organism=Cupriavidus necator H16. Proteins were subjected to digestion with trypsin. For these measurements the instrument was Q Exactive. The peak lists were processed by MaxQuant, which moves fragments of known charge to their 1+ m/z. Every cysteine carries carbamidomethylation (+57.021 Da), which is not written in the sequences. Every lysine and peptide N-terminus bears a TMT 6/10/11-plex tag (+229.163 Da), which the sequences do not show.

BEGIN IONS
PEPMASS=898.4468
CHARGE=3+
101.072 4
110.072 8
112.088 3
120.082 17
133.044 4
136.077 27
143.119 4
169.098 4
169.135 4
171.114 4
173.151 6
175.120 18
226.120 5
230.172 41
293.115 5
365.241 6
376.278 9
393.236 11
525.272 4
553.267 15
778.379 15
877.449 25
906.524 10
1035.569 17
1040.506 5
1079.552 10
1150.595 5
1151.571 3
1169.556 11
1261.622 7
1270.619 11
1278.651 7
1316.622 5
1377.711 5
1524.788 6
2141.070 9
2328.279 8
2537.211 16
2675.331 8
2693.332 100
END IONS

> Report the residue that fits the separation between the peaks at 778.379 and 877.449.
Difference 99.070, in line with valine (V) (residue mass 99.068).

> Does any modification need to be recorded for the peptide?
No modifications to list.

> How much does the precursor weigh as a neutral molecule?
M = (m/z − 1.00728) × 3 = 2692.319 Da.

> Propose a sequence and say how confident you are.
  YCPAGVYEFVQDETSGKER (very high, 99%)

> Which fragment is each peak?
- 101.072: immonium Q
- 112.088: immonium R-NH3
- 120.082: immonium F
- 133.044: immonium C(cam)
- 136.077: immonium Y
- 169.098: internal-PA
- 175.120: y1
- 226.120: internal-PAG
- 230.172: tag ion
- 293.115: internal-YE
- 365.241: a1
- 393.236: b1
- 525.272: a2
- 553.267: b2
- 778.379: b5
- 877.449: b6
- 906.524: y6
- 1035.569: y7
- 1040.506: b7
- 1150.595: y8
- 1169.556: b8
- 1261.622: y9-NH3
- 1278.651: y9
- 1316.622: b9
- 1377.711: y10
- 1524.788: y11
- 2141.070: y17
- 2693.332: prec